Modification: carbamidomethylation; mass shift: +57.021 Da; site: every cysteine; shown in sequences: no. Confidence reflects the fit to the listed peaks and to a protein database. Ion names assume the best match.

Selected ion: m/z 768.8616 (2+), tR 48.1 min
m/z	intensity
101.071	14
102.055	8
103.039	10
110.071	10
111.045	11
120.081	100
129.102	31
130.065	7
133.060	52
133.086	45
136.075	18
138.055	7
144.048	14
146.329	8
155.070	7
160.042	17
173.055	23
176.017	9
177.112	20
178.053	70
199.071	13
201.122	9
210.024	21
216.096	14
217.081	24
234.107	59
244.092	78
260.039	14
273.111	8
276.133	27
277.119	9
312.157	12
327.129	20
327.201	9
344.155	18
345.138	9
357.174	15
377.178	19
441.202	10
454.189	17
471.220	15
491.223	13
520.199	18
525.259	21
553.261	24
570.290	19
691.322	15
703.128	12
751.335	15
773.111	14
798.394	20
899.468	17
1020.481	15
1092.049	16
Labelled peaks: 101.071: immonium Q | 102.055: immonium E | 120.081: immonium F | 133.060: y1 | 173.055: b2 | 216.096: a3 | 217.081: y2-NH3 | 234.107: y2 | 244.092: b3 | 276.133: int(FQ) | 277.119: int(EF) | 327.201: int(LNV) | 344.155: y3-H2O | 345.138: y3-NH3 | 357.174: b4 | 377.178: int(FQT) | 454.189: b5-NH3 | 471.220: b5 | 491.223: y4-H2O | 553.261: b6-NH3 | 570.290: b6 | 798.394: b8
ID: DGALNVDLTEFQTN (confidence 99%)
Modified residues: none; Chemical formula: C65H101N17O26; Monoisotopic mass: 1535.7104 Da; Precursor error: -1.1 ppm; Explained intensity: 52%; Cleavages seen: 8 of 13; Measured neutral mass: 1535.709 Da; Residues the ladder does not order: D1-G2, D7-L8, T9-Q12

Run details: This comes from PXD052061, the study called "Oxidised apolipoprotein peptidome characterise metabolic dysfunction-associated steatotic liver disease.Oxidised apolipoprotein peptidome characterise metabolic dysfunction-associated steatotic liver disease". Species sampled: Homo sapiens. Recorded for this sample: material: serum. Protease digestion: not performed. Measurements were performed with Q Exactive as the instrument.